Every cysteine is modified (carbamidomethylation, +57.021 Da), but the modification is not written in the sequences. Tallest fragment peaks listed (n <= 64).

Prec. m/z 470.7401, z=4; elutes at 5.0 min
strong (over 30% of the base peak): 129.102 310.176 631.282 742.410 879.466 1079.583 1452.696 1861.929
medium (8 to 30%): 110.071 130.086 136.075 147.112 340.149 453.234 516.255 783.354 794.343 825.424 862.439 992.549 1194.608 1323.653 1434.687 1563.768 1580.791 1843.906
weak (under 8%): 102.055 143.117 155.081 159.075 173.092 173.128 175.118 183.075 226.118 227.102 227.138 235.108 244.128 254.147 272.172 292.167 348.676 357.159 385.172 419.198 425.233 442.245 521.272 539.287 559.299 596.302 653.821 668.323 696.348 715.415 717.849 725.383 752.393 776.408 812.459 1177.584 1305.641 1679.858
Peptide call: EAVKEEDSIHWQRPR (prob. 99%)
Elemental formula: C81H126N26O26 | Monoisotopic mass: 1878.9337 Da | Precursor mass error: -1.3 ppm | Cleavages seen: 10 of 14 | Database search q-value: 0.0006 | Observed mass: 1878.931 Da | Stretches of unproven order: E1-A2, K4-E5, W11-R13
Ions assigned:
ion	m/z
y1	175.118
y2	272.172
y5	742.410
y6	879.466
y7	992.549
y8	1079.583
y9	1194.608
y10	1323.653
y12	1580.791
y13	1679.858
y5-NH3	725.383
y6-NH3	862.439
y9-NH3	1177.584
y10-H2O	1305.641
y10-NH3^2	653.821
y12-NH3	1563.768
b2-H2O	183.075
b5-H2O	539.287
b6-H2O	668.323
b7-H2O	783.354
a1	102.055
a2	173.092
immonium H	110.071

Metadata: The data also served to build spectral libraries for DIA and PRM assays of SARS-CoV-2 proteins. Peptides were produced with trypsin as the protease. These spectra were measured on Orbitrap Fusion Lumos.